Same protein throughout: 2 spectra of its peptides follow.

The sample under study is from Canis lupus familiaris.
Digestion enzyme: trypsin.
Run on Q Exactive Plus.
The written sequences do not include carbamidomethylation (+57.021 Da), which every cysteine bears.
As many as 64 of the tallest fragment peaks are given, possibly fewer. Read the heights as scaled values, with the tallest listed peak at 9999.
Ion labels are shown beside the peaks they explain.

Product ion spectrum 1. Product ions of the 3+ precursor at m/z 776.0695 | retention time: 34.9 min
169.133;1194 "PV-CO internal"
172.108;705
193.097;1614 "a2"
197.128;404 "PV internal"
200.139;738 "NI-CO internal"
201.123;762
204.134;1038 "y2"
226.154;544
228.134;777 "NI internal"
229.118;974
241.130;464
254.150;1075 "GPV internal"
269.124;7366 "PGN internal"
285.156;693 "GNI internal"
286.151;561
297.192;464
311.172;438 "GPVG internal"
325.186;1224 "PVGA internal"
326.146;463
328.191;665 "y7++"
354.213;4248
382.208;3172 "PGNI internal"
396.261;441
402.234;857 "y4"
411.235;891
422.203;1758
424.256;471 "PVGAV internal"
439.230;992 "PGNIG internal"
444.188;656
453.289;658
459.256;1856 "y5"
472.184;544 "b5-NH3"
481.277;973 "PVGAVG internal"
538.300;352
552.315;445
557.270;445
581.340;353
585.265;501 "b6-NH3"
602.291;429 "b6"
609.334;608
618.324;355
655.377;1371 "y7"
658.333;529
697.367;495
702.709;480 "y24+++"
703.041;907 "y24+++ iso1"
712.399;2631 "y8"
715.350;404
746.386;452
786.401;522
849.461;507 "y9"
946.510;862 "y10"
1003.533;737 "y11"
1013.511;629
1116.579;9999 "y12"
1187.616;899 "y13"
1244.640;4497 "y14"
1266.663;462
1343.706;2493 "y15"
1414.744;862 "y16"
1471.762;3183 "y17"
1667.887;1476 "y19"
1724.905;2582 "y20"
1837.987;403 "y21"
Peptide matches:
#1 GYPGNIGPVGAVGAP[+15.9949]GPHGPVGPTGK	good

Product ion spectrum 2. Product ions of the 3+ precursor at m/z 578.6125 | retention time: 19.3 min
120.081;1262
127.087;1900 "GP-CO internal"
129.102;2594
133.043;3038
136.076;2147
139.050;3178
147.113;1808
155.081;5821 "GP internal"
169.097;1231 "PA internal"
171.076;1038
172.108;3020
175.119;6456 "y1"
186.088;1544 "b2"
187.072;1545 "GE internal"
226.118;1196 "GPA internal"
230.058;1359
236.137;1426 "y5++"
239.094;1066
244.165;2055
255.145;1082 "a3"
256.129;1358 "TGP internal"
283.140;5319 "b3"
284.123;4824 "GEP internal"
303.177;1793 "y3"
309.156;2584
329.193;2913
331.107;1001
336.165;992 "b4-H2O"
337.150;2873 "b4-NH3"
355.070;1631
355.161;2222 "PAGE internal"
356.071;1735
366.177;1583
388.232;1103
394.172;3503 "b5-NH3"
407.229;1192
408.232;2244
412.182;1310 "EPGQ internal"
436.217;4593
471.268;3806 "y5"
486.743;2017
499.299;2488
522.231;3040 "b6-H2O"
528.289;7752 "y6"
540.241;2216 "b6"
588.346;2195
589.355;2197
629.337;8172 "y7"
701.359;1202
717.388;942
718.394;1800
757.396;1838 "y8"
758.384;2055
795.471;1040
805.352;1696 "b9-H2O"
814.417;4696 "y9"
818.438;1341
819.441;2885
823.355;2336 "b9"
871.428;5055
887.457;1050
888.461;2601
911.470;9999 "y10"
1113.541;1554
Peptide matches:
#1 QGPAGEPGEPGQTGPAGAR	firm

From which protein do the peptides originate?
Collagen alpha-2(I) chain (COL1A2, O46392).

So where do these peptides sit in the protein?
QGPAGEPGEPGQTGPAGAR (114-132), GYPGNIGPVGAVGAPGPHGPVGPTGK (949-974).

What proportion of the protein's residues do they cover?
Sequence coverage: 45/1366 residues, 3%.